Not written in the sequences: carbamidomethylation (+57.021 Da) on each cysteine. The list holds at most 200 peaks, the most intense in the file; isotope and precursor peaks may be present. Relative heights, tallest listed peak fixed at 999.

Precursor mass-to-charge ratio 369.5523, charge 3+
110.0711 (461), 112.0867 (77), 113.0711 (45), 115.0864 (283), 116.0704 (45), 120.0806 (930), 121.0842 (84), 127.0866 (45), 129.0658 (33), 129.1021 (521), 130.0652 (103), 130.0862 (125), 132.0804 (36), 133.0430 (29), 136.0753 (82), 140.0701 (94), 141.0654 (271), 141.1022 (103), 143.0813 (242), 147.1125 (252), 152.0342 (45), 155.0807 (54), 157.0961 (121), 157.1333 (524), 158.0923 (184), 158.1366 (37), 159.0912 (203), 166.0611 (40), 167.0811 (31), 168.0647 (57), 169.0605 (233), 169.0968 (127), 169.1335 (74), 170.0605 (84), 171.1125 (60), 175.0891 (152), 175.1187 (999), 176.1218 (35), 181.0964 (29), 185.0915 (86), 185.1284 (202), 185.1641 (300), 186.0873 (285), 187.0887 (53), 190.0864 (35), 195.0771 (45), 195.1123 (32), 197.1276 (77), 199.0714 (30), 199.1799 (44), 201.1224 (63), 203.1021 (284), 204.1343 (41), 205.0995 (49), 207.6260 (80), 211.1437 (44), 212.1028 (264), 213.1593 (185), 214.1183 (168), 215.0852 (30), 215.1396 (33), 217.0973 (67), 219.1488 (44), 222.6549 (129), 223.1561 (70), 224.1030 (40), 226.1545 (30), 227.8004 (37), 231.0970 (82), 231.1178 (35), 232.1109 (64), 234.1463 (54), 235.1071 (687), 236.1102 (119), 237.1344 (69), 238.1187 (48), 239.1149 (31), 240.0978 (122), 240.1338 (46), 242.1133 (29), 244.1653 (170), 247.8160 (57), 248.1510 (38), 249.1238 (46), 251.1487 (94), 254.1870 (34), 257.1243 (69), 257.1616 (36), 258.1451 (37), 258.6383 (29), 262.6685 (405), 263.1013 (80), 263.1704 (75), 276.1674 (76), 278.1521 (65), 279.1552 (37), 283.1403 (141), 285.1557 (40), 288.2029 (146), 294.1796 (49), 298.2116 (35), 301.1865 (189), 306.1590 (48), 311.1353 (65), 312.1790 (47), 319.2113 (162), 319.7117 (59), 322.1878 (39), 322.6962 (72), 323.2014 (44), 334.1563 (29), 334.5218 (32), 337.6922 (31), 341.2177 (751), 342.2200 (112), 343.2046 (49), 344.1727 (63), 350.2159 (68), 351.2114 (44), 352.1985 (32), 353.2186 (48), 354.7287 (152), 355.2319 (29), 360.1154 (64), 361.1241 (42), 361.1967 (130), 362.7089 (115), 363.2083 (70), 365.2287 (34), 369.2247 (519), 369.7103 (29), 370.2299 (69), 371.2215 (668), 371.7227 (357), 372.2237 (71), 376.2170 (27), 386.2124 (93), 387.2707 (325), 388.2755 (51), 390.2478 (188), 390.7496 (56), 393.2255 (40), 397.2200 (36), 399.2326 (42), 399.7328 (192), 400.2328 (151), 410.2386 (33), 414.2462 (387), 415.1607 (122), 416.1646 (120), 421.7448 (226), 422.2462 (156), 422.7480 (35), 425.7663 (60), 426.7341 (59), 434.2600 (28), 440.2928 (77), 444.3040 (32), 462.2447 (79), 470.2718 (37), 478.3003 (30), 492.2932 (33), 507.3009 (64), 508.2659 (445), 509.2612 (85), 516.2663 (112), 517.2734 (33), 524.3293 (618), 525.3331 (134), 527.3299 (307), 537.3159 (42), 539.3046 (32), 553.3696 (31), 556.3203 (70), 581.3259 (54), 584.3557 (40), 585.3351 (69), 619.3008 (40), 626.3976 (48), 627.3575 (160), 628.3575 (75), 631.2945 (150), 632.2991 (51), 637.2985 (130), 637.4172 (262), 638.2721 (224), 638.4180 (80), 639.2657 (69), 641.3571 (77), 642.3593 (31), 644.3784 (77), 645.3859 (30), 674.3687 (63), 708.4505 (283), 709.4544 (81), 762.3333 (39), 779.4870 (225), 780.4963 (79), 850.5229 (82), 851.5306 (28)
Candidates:
1) ANAAAALHVLR | firm
Chemical formula: C48H83N17O13 | Calculated monoisotopic mass: 1105.6356 Da | Precursor mass error: -0.5 ppm | Cleavages seen: 9 of 10 | Protein's organism: Mus musculus | Precursor neutral mass: 1105.635 Da
Assignments:
m/z 175.1187: y1
m/z 524.3293: y4
m/z 110.0711: Imm-H
m/z 262.6685: y4++
m/z 387.2707: y3
m/z 186.0873: b2
m/z 708.4505: y6
m/z 637.4172: y5
m/z 169.0605: b2-NH3
m/z 779.4870: y7
m/z 390.2478: y7++
m/z 158.0923: a2
m/z 214.1183: int(AAA)
m/z 319.2113: y5++
m/z 354.7287: y6++
m/z 288.2029: y2
m/z 525.3331: y4 iso1
m/z 240.0978: b3-NH3
m/z 850.5229: y8
m/z 709.4544: y6 iso1
m/z 638.4180: y5 iso1
m/z 780.4963: y7 iso1
m/z 112.0867: Imm-R-NH3
m/z 263.1704: y4++ iso1
m/z 257.1243: b3
m/z 350.2159: int(LHV)
m/z 311.1353: b4-NH3
m/z 507.3009: y4-NH3
m/z 425.7663: y8++
m/z 319.7117: y5++ iso1
m/z 390.7496: y7++ iso1
m/z 187.0887: b2 iso1
m/z 388.2755: y3 iso1
m/z 285.1557: int(AAAA)
m/z 393.2255: int(AALH)
m/z 322.1878: int(ALH)
m/z 176.1218: y1 iso1
m/z 239.1149: b3-H2O
m/z 355.2319: y6++ iso1
m/z 851.5306: y8 iso1

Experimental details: The biological material was derived from Mus musculus. Protease used: trypsin. The peptide ions were fragmented by HCD; the mass spectrometer was Orbitrap Exploris 480.